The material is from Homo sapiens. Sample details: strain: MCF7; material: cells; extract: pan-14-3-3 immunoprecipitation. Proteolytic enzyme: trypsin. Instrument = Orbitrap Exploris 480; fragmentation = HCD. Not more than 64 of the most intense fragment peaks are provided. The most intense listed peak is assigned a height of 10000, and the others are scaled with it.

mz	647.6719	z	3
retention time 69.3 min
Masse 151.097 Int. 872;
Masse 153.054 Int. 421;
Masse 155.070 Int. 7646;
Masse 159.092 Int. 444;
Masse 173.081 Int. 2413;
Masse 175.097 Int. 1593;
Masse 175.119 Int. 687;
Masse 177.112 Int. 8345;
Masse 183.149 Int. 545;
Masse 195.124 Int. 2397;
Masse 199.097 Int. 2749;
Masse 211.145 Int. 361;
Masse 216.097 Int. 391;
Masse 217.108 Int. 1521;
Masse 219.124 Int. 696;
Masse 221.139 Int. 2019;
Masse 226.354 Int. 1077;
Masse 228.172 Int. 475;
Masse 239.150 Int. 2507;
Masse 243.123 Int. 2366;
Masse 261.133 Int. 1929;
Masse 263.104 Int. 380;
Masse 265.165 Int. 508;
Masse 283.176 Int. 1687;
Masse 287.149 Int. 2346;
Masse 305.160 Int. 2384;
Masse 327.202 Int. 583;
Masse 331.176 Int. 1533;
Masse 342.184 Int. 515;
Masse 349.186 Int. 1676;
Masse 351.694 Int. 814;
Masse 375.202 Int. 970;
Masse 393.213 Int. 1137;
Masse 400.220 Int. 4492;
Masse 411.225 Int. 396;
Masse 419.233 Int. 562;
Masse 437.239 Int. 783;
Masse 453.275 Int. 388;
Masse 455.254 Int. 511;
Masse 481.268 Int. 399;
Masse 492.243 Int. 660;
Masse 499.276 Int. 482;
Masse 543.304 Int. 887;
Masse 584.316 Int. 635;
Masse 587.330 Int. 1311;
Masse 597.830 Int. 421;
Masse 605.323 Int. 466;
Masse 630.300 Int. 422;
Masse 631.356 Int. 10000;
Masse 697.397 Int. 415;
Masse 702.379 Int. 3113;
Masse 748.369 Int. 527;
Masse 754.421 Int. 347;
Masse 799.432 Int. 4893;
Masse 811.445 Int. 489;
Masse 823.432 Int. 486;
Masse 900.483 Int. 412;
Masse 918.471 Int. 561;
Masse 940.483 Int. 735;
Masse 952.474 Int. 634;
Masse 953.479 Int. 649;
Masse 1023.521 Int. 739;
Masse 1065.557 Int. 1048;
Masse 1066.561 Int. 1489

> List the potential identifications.
MPLLELGGETTPPLSTER - almost certain

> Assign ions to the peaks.
y1 +R	175.12
y4 +STE	492.24
y5 +L	605.32
y6 +P	702.38
y6++	351.69
y7 +P	799.43
y7++	400.22
y8 +T	900.48
b3 +MPL	342.18
b5 +LE	584.32
b6 +L	697.40
b7 +G	754.42
b8 +G	811.45
b9 +E	940.48
b10-H2O	1023.52
internal-PLLE	453.28

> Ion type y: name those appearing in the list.
y1, y4, y5, y6, y7 and y8.

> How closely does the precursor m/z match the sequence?
By calculation the m/z is 647.6714, which means an error of +0.7 ppm.